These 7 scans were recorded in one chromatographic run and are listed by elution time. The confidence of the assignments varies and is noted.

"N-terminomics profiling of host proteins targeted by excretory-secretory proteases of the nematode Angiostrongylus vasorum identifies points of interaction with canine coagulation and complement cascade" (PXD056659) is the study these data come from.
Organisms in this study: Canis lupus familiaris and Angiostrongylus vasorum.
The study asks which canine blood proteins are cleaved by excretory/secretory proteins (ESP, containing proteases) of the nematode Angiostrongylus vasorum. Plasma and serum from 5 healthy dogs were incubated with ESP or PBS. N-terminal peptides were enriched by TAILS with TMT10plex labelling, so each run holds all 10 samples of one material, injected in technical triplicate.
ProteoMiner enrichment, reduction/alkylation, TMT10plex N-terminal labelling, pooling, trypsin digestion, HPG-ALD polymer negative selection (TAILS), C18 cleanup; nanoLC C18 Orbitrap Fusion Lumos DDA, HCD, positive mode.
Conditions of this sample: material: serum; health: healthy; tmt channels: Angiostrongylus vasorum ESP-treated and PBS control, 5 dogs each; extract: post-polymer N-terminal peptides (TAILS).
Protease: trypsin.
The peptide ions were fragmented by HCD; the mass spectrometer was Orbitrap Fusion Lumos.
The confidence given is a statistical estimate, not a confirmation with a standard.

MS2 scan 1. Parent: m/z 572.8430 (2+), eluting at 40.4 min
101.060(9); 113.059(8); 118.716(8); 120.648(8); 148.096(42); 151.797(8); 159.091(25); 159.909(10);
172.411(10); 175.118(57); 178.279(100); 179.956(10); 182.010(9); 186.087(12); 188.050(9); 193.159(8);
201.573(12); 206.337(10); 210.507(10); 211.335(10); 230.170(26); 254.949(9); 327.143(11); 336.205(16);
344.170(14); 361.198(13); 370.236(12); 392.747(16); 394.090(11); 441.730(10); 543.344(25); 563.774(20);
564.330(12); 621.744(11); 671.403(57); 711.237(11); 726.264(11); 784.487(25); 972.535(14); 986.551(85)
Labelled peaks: 175.118 = y_1; 361.198 = y_2; 186.087 = b_2; 543.344 = b_3; 671.403 = b_4; 336.205 = b_4++; 784.487 = b_5; 392.747 = b_5++; 344.170 = y_2-NH3; 564.330 = parent-NH3++; 159.091 = W immonium; 230.170 = whole tag
First choice: GQK[TMT6plex]QIWR - good, 95%

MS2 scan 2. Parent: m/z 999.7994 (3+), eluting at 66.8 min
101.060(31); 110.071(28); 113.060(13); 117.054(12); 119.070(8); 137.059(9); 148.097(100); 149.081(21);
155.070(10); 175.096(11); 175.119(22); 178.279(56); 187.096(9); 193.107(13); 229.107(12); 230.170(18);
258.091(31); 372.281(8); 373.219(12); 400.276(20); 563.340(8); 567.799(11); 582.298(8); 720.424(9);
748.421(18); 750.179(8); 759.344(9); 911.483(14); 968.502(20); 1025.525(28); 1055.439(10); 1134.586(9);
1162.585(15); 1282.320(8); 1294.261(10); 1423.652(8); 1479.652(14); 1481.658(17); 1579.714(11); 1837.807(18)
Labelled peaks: 175.119 = y_1; 373.219 = y_3; 759.344 = y_6; 1479.652 = y_13; 400.276 = b_2; 563.340 = b_3; 748.421 = b_5; 911.483 = b_6; 968.502 = b_7; 1025.525 = b_8; 1162.585 = b_9; 372.281 = a_2; 720.424 = a_5; 1134.586 = a_9; 110.071 = H immonium; 230.170 = whole tag
First choice: [TMT6plex]-AVYGQYGGHPC[Carbamidomethyl]VGSAFETQPC[Carbamidomethyl]EPTR - good, 90%

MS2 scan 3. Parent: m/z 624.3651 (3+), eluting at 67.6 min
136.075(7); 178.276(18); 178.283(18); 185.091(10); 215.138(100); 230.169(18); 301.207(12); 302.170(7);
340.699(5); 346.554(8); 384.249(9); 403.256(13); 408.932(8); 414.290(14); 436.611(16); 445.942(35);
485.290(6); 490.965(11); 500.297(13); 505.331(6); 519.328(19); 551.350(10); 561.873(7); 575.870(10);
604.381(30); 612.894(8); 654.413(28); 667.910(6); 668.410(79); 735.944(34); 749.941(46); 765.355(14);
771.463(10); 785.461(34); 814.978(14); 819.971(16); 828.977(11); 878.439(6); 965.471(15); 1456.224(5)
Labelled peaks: 215.138 = y_2; 302.170 = y_3; 301.207 = b_1; 414.290 = b_2; 551.350 = b_3; 340.699 = b_4++; 519.328 = b_5++; 575.870 = b_6++; 604.381 = b_7++; 668.410 = b_8++; 749.941 = b_9++; 785.461 = b_10++; 828.977 = b_11++; 819.971 = b_11-H2O++; 185.091 = int SP; 136.075 = Y immonium; 230.169 = whole tag
First choice: [TMT6plex]-AIHEK[TMT6plex]LGQYASPV - firm, 99%

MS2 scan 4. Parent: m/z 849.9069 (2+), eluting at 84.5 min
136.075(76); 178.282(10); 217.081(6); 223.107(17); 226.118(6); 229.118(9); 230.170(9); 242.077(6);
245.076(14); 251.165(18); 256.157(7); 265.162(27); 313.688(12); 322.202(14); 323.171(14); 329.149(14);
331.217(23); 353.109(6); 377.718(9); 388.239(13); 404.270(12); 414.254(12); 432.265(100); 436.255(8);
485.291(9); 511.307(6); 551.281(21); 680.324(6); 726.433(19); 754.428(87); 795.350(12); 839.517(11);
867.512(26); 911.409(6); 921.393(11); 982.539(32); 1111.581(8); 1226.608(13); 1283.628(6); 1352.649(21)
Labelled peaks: 329.149 = y_2; 331.217 = b_1; 432.265 = b_2; 754.428 = b_5; 867.512 = b_6; 982.539 = b_7; 1111.581 = b_8; 1226.608 = b_9; 1283.628 = b_10; 414.254 = b_2-H2O; 511.307 = b_3-H2O; 1352.649 = b_11-H2O; 404.270 = a_2; 726.433 = a_5; 839.517 = a_6; 217.081 = int DE-CO; 226.118 = int PQ; 229.118 = int LD; 245.076 = int DE; 323.171 = int PPQ; 436.255 = int PPQL; 551.281 = int PPQLD; 680.324 = int PPQLDE; 136.075 = Y immonium; 230.170 = whole tag
First choice: [TMT6plex]-TTPPQLDEDGSYF - firm, 99%

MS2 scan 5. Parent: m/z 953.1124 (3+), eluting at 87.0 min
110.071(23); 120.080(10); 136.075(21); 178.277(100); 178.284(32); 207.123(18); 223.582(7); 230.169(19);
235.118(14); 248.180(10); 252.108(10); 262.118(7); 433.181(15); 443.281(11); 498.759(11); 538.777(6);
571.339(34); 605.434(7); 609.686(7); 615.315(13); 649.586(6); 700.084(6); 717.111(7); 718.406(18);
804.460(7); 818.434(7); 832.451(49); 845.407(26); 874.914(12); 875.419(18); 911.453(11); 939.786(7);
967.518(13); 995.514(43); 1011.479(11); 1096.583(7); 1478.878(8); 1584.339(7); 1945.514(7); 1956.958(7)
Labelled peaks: 433.181 = y_3; 443.281 = b_2; 571.339 = b_3; 718.406 = b_4; 832.451 = b_5; 995.514 = b_6; 615.315 = b_8++; 874.914 = b_13++; 804.460 = a_5; 967.518 = a_6; 110.071 = H immonium; 120.080 = F immonium; 136.075 = Y immonium; 230.169 = whole tag; 875.419 = b_13++ iso1
First choice: [TMT6plex]-NVQFNYPHMSVSDVTQNSFHNY - good, 90%

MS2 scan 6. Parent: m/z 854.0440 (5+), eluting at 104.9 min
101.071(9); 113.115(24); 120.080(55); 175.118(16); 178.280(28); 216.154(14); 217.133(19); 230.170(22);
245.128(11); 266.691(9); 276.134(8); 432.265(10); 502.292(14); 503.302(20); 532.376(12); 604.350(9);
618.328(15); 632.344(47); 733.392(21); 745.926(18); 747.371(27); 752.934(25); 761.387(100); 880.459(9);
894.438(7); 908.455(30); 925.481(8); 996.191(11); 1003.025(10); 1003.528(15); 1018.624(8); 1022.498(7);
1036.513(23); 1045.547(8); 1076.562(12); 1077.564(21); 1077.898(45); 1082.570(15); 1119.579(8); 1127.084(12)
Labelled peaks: 175.118 = y_1; 532.376 = y_2; 266.691 = y_2++; 1018.624 = y_6; 752.934 = y_10++; 502.292 = y_10+++; 1003.025 = y_16++; 1076.562 = y_17++; 1127.084 = y_18++; 996.191 = y_22+++; 1077.564 = y_24+++; 432.265 = b_2; 503.302 = b_3; 632.344 = b_4; 761.387 = b_5; 908.455 = b_6; 1036.513 = b_7; 604.350 = a_4; 733.392 = a_5; 880.459 = a_6; 217.133 = int PF-CO; 245.128 = int PF; 276.134 = int FQ; 101.071 = Q immonium; 120.080 = F immonium; 230.170 = whole tag; 1003.528 = y_16++ iso1; 1077.898 = y_24+++ iso1
First choice: [TMT6plex]-TTAEEFQPFFNDK[TMT6plex]TFGAGEADC[Carbamidomethyl]GLRPLFEK[TMT6plex]R - tentative, 40%

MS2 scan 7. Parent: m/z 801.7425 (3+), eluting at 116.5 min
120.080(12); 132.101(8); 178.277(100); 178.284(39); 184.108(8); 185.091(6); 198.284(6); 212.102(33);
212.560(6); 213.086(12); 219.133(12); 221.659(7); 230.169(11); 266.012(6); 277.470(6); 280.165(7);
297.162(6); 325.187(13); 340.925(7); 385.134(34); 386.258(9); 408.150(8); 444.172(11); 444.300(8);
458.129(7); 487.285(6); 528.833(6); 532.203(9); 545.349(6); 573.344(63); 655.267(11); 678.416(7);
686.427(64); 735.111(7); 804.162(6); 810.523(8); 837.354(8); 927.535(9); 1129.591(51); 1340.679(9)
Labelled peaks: 132.101 = y_1; 219.133 = y_2; 837.354 = y_8; 444.300 = b_2; 573.344 = b_3; 686.427 = b_4; 927.535 = b_7; 1129.591 = b_9; 1340.679 = b_11; 545.349 = a_3; 325.187 = int PNI; 385.134 = int PDGD; 444.172 = int PGSSD; 532.203 = int PDGDF; 120.080 = F immonium; 230.169 = whole tag
First choice: [TMT6plex]-TLEIPGSSDPNIIPDGDFSSL - good, 90%